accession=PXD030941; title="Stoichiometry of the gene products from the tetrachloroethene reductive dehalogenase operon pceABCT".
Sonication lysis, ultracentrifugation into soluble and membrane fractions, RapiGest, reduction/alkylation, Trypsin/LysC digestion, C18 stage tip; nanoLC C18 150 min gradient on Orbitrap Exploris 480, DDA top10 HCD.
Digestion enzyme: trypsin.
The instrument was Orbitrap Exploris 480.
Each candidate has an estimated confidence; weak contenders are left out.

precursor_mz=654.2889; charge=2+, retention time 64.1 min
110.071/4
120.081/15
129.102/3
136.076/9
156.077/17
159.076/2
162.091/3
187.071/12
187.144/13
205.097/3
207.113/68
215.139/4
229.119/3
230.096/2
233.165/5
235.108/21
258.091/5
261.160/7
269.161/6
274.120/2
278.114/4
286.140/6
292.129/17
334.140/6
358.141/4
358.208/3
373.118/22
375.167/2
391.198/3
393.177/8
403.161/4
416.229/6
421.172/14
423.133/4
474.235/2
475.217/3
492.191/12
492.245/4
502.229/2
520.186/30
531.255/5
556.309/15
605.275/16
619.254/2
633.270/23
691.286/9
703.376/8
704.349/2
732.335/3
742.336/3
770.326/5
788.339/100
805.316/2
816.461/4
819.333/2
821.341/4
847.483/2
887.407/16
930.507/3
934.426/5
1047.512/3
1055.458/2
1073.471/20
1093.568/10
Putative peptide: SFGEVPC(cam)DFLH [near certain, 99%]
Chemical formula: C59H82N14O18S; Theoretical neutral mass: 1306.5652 Da; Mass error: -1.5 ppm; Matched intensity: 75%; Backbone bonds with an ion: 9 of 10; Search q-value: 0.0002; Measured neutral mass: 1306.563 Da; Cleavage: one end was not made by the enzyme; Order not fixed by the main ion series: S1-F2
Peak identities: imm. H = 110.071, imm. F = 120.081, y1 = 156.077, internal GE-CO = 159.076, internal GE = 187.071, internal FG = 205.097, a2 = 207.113, internal EV = 229.119, internal PC(cam)-CO = 230.096, internal FL-CO = 233.165, b2 = 235.108, internal PC(cam) = 258.091, internal FL = 261.160, y2 = 269.161, b3-H2O = 274.120, internal GEV = 286.140, b3 = 292.129, internal FGE = 334.140, internal PC(cam)D = 373.118, a4 = 393.177, b4-H2O = 403.161, y3 = 416.229, b4 = 421.172, internal C(cam)DF = 423.133, b5-H2O = 502.229, internal PC(cam)DF = 520.186, y4 = 531.255, internal PC(cam)DFL = 633.270, y5 = 691.286, y6-H2O = 770.326, y6 = 788.339, y7 = 887.407, y9-H2O = 1055.458, y9 = 1073.471